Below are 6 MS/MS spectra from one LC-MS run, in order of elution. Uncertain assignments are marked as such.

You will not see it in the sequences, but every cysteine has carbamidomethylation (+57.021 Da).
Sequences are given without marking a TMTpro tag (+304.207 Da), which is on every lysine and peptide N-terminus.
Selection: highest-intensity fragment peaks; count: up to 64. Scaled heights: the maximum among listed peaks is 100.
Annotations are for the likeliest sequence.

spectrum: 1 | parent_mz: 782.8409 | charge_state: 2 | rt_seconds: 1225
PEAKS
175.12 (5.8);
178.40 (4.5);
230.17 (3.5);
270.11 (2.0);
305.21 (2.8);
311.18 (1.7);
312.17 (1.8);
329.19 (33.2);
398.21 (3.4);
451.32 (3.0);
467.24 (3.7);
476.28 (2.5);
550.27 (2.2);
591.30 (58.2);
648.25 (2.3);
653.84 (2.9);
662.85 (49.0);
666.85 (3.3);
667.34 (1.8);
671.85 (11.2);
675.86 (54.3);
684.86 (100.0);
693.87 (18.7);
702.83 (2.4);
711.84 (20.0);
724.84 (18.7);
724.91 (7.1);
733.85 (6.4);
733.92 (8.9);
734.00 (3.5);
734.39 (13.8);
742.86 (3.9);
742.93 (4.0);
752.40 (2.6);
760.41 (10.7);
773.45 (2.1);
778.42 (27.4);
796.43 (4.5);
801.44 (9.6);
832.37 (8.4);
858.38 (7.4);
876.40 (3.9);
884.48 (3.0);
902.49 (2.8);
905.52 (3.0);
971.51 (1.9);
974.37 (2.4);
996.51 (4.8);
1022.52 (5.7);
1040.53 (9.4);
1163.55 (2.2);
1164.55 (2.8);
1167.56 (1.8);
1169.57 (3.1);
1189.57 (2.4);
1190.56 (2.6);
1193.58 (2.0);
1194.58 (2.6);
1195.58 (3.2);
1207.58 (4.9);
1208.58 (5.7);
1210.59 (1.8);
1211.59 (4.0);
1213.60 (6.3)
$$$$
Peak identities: y(1) = 175.12; y(3) = 329.19; y(8) = 974.37; b(2) = 476.28; b(3) = 591.30; b(5) = 801.44; b(6) = 902.49; y(3)-H2O = 311.18; y(3)-NH3 = 312.17; y(4)-H3PO4 = 398.21; y(8)-H3PO4 = 876.40; b(6)-H2O = 884.48; b(7)-H3PO4 = 971.51; a(5) = 773.45; precursor-H3PO4^2+ = 733.85; whole tag = 305.21
Sequence: GNDPLTS(+79.97)S(+79.97)PGR (prob. 95%)
Share of listed intensity explained: 23%
Cleavages seen: 6 of 10
Stretches of unproven order: G1-N2, P4-L5, P9-G10

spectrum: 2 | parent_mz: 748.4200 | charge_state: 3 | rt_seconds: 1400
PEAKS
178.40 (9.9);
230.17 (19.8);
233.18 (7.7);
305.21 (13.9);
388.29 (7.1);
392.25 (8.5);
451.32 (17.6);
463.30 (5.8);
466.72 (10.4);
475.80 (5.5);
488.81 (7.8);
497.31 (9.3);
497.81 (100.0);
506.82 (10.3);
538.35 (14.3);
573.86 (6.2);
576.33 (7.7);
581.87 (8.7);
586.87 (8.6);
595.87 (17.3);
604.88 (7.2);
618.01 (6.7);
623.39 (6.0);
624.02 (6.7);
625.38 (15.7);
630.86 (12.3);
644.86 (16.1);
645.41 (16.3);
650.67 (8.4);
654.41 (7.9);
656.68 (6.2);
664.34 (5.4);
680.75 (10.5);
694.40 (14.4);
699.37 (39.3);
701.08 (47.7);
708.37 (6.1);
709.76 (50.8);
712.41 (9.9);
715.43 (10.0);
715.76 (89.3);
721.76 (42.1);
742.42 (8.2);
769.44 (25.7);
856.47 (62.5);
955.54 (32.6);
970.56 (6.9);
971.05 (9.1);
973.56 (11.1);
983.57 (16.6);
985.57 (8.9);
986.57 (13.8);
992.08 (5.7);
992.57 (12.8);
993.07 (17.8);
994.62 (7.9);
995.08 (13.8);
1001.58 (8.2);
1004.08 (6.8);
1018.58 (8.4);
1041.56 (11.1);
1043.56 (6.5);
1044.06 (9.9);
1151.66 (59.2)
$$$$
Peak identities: y(1) = 451.32; y(2) = 538.35; y(3) = 625.38; y(4) = 712.41; y(5) = 769.44; y(6) = 856.47; y(7) = 955.54; y(9) = 1151.66; y(9)^2+ = 576.33; b(1) = 392.25; b(3)^2+ = 463.30; b(6)^2+ = 644.86; b(7)^2+ = 694.40; b(4)-H3PO4 = 994.62; b(4)-H3PO4^2+ = 497.81; b(6)-H3PO4^2+ = 595.87; b(7)-H3PO4^2+ = 645.41; precursor-H3PO4^3+ = 715.76; precursor-H2O^3+ = 742.42; whole tag = 305.21
Sequence: SKTS(+79.97)PVVSGSSSK (prob. 98%)
Share of listed intensity explained: 50%
Cleavages seen: 10 of 12
Stretches of unproven order: K2-T3, P5-V6

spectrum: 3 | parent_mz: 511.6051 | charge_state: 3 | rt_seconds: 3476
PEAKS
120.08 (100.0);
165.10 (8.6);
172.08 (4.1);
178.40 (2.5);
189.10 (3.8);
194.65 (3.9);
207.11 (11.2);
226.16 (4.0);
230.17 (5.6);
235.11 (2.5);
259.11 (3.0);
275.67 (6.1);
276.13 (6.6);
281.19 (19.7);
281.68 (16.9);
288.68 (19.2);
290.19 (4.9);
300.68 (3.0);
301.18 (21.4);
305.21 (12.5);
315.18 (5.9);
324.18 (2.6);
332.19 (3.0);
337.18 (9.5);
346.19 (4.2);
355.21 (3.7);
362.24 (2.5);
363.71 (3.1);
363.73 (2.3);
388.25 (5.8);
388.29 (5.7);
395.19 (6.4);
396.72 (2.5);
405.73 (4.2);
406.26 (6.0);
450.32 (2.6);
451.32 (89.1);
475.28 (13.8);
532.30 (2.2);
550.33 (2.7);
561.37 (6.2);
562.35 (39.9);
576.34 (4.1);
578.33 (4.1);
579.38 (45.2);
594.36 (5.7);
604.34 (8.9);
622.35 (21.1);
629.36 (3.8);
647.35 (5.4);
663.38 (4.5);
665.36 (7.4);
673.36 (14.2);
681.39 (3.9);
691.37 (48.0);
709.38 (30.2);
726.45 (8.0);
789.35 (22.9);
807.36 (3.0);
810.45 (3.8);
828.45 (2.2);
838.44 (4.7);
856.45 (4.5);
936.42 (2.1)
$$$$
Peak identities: y(1) = 451.32; y(1)^2+ = 226.16; y(2) = 579.38; y(2)^2+ = 290.19; y(3) = 726.45; y(3)^2+ = 363.73; b(1) = 406.26; b(4) = 807.36; y(2)-H2O = 561.37; y(2)-NH3 = 562.35; y(2)-NH3^2+ = 281.68; y(3)-NH3^2+ = 355.21; b(2)-H3PO4 = 475.28; b(3)-H3PO4 = 622.35; b(4)-H3PO4 = 709.38; b(4)-H2O = 789.35; b(5)-H3PO4 = 856.45; b(5)-H2O = 936.42; internal FS-CO = 207.11; internal FS = 235.11; internal FQ = 276.13; F immonium = 120.08; whole tag = 305.21
Sequence: TS(+79.97)FSFQK (prob. 98%)
Share of listed intensity explained: 62%
Cleavages seen: 4 of 6
Stretches of unproven order: S2-S4

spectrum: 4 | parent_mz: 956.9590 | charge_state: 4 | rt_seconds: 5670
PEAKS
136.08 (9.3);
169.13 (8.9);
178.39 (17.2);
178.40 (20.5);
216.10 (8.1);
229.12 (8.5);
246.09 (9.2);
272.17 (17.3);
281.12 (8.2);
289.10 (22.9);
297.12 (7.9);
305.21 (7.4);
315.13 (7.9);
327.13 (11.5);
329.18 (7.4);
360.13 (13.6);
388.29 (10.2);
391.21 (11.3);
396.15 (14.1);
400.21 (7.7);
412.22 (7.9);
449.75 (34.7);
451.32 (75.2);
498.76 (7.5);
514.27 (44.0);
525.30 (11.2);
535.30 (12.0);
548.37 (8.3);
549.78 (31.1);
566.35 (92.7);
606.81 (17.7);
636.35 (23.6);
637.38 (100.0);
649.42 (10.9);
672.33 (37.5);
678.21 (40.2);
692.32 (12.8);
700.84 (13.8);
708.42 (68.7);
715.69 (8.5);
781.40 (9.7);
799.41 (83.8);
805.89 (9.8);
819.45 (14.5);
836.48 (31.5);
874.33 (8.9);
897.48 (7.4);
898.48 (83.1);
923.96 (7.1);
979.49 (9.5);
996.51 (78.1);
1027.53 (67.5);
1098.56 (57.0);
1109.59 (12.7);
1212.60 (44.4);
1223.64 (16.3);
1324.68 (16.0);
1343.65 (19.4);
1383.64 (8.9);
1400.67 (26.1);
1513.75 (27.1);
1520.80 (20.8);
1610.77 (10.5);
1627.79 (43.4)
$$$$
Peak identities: y(1) = 451.32; y(2) = 566.35; y(3) = 637.38; y(4) = 708.42; y(5) = 836.48; y(6) = 996.51; y(6)^2+ = 498.76; y(7) = 1109.59; y(8) = 1223.64; y(9) = 1324.68; y(11) = 1520.80; y(14)^2+ = 923.96; b(2) = 535.30; b(3) = 636.35; b(4) = 799.41; b(5) = 898.48; b(6) = 1027.53; b(7) = 1098.56; b(8) = 1212.60; b(9) = 1343.65; b(10) = 1400.67; b(11) = 1513.75; b(12) = 1627.79; y(5)-NH3 = 819.45; y(6)-NH3 = 979.49; b(4)-H2O = 781.40; b(10)-NH3 = 1383.64; b(12)-NH3 = 1610.77; internal TN = 216.10; internal VE = 229.12; internal NM = 246.09; internal CQ = 289.10; internal EAN-H2O = 297.12; internal EAN = 315.13; internal PND = 327.13; internal TNI = 329.18; internal CQA = 360.13; internal LNPS = 412.22; internal PVTNI = 525.30; internal PSS(+79.97)PND = 678.21; Y immonium = 136.08; whole tag = 305.21
Sequence: TETYVEANMGLNPSS(+79.97)PNDPVTNICQAADK (prob. 80%) or TETYVEANMGLNPS(+79.97)SPNDPVTNICQAADK (prob. 15%)

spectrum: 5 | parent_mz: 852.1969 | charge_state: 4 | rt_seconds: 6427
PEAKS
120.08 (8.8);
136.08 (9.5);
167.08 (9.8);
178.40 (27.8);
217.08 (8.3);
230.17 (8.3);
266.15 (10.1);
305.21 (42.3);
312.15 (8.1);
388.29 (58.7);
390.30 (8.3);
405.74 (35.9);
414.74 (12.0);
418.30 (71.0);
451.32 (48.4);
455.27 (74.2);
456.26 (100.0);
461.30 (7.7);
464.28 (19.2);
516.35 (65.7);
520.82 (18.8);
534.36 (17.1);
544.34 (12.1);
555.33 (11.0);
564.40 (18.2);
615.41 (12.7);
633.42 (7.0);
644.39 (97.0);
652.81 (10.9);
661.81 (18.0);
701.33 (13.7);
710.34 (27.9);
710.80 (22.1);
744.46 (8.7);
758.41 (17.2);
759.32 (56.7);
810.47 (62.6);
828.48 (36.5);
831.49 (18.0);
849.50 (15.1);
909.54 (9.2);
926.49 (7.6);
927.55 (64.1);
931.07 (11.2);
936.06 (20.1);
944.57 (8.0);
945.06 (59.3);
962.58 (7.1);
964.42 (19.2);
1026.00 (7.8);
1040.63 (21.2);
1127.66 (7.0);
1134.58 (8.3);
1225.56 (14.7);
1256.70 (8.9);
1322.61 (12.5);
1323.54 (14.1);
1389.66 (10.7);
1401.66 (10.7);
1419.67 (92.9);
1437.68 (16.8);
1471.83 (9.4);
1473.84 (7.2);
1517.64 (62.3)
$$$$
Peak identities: y(4) = 456.26; y(11) = 1323.54; y(12)^2+ = 710.80; y(13) = 1517.64; y(13)^2+ = 759.32; y(15)^2+ = 1026.00; b(1) = 418.30; b(3) = 644.39; b(5) = 828.48; b(6) = 927.55; b(7) = 1040.63; b(8) = 1127.66; b(9) = 1256.70; b(12)^2+ = 945.06; y(11)-H3PO4 = 1225.56; y(12)-H3PO4 = 1322.61; y(12)-H3PO4^2+ = 661.81; y(13)-H3PO4 = 1419.67; y(13)-H3PO4^2+ = 710.34; y(14)-H3PO4^2+ = 926.49; y(18)-H3PO4^2+ = 1134.58; b(5)-H2O = 810.47; b(6)-H2O = 909.54; b(12)-H2O^2+ = 936.06; a(1) = 390.30; internal SE = 217.08; internal TK-H2O = 516.35; internal TK = 534.36; internal VTK-H2O = 615.41; internal VTK = 633.42; whole tag = 305.21
Sequence: LPEPSVLSEVTKPPPCLENSS(+79.97)PPSR (prob. 75%) or LPEPSVLSEVTKPPPCLENS(+79.97)SPPSR (prob. 25%)

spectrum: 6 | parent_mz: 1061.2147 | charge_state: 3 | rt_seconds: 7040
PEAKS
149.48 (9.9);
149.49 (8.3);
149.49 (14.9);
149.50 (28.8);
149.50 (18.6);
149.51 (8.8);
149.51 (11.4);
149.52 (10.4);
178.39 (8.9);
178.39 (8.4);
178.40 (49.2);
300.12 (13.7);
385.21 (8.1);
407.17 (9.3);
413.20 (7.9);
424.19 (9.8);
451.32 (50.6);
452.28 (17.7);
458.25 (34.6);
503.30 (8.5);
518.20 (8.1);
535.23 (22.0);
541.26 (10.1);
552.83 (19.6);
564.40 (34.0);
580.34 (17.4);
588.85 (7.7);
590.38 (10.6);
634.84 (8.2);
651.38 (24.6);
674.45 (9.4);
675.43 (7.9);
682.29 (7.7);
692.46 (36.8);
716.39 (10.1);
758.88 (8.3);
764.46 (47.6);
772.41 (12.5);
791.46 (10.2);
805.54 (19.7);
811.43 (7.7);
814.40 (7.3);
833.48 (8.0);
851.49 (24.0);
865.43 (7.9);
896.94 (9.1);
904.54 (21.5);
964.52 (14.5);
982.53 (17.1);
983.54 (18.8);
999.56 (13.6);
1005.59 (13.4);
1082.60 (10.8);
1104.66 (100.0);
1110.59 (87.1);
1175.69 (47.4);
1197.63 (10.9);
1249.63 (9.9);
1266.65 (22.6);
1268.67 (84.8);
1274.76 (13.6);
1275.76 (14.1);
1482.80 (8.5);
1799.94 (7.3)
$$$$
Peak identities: y(1) = 451.32; y(2) = 564.40; y(3) = 692.46; y(4) = 805.54; y(7) = 1104.66; y(7)^2+ = 552.83; y(8) = 1175.69; y(9) = 1274.76; b(1) = 452.28; b(2) = 580.34; b(3) = 651.38; b(4) = 764.46; b(5) = 851.49; b(6) = 982.53; b(7) = 1110.59; b(8) = 1197.63; y(3)-H2O = 674.45; y(3)-NH3 = 675.43; b(5)-H2O = 833.48; b(6)-H2O = 964.52; b(9)-H3PO4 = 1266.65; a(7) = 1082.60; internal PSD = 300.12; internal PSDI = 413.20; internal PSDIQ = 541.26; b(6) isotope = 983.54; y(9) isotope = 1275.76
Sequence: FQALSMQSS(+79.97)PNGQFVAPSDIQLK (prob. 98%)
Share of listed intensity explained: 56%
Cleavages seen: 15 of 22
Stretches of unproven order: S9-F14, P17-D19

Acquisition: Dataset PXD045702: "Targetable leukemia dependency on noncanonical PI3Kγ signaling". The biological material was derived from Homo sapiens. The study examines the dependency of acute leukemia cells on noncanonical PI3Kγ signaling, including PAK1 as a substrate, and the effects of the PI3Kγ inhibitor eganelisib. These runs are two injections of one TMTpro-18plex multiplexed phosphopeptide-enriched sample, so the conditions are mixed within each run. Urea lysis, reduction/alkylation, LysC/trypsin digestion, TMTpro-18plex labelling, Fe-NTA phosphopeptide enrichment (mini-phos), StageTip desalting; nanoLC on Accucore C18 column, Orbitrap Fusion Lumos with FAIMSpro, high-resolution MS2. Proteins were digested with trypsin. Spectra were acquired by HCD fragmentation; the instrument was Orbitrap Fusion Lumos.